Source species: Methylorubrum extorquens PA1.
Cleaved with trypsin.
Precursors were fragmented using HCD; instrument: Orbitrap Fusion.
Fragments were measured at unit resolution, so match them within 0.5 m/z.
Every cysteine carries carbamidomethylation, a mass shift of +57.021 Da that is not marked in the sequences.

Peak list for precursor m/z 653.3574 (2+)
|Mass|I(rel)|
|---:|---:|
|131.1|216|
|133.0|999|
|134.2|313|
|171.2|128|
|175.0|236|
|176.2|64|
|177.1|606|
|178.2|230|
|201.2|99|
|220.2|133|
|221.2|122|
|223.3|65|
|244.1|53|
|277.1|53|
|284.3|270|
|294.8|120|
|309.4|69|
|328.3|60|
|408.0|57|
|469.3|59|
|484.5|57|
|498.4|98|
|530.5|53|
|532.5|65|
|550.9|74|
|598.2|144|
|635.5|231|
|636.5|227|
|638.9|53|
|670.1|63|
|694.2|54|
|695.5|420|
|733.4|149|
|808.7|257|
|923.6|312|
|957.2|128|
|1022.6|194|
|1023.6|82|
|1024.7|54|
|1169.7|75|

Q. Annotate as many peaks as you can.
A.
ion	m/z
y1+	175.0
y4+	532.5
y5+	695.5
y6+	808.7
y7+	923.6
y8+	1022.6
b2+	171.2
b3+	284.3
b5+	498.4
y8+ isotope	1023.6

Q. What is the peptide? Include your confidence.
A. LGIVDIYELDR (99%)

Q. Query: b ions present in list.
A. b2, b3 and b5.

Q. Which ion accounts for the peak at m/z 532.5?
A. The peak at m/z 532.5 is y4+: the last 4 residues (ELDR), charge 1+.

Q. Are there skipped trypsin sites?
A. No, none.

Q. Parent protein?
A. Flagellar biosynthesis protein FliO (KEC54_14715, A0AAX3W8U3), residues 87 to 97.